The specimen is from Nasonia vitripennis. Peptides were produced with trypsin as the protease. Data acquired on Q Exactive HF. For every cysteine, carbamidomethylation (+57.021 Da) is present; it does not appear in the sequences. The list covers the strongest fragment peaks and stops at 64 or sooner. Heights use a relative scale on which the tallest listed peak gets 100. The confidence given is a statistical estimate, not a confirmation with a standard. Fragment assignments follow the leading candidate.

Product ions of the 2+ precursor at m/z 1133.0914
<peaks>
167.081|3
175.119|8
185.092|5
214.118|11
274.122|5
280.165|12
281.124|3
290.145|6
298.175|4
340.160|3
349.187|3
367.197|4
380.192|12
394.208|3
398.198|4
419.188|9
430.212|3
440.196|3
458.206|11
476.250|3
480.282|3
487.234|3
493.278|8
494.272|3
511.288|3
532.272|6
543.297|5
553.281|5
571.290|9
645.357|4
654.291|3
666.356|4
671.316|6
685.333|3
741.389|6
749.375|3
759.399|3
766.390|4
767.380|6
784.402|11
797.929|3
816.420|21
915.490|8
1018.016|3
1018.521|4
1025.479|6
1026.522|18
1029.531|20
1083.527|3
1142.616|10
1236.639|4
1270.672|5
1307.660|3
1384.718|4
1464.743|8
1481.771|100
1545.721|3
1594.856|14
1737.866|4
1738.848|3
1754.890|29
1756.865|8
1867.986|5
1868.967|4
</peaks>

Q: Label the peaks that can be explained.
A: 175.12: y1 +R, 290.15: y2 +D, 419.19: y3 +E, 532.27: y4 +I, 645.36: y5 +L, 759.40: y6 +N, 816.42: y7 +G, 915.49: y8 +V, 1029.53: y9 +N, 1142.62: y10 +I, 1270.67: y11 +Q, 1384.72: y12 +N, 1481.77: y13 +P, 741.39: y13++, 1594.86: y14 +L, 797.93: y14++, 1754.89: y15 +C, 1026.52: y18++ +PSI, 214.12: b2 +VN, 511.29: b5 +PSI, 671.32: b6 +C, 784.40: b7 +L, 1236.64: b11, 1464.74: y13-NH3, 1737.87: y15-NH3, 1018.02: y18-NH3++, 380.19: b4-H2O, 493.28: b5-H2O, 654.29: b6-NH3, 766.39: b7-H2O, 767.38: b7-NH3, 167.08: internal-PS-H2O, 185.09: internal-PS, 274.12: internal-IC, 280.17: internal-PSI-H2O, 298.18: internal-PSI, 340.16: internal-PNQ, 458.21: internal-PSIC, 571.29: internal-PSICL, 666.36: internal-PNQINV, 1018.52: y18-NH3++ iso1

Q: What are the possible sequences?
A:
#1 VNPSICLPNQINVGNLIEDR	99%

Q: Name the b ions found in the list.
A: b2, b5, b6, b7 and b11.

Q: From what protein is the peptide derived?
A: non-specific serine/threonine protein kinase (A0A7M7T6N7), residues 8055 to 8074 (other genes whose proteins hold it: 9).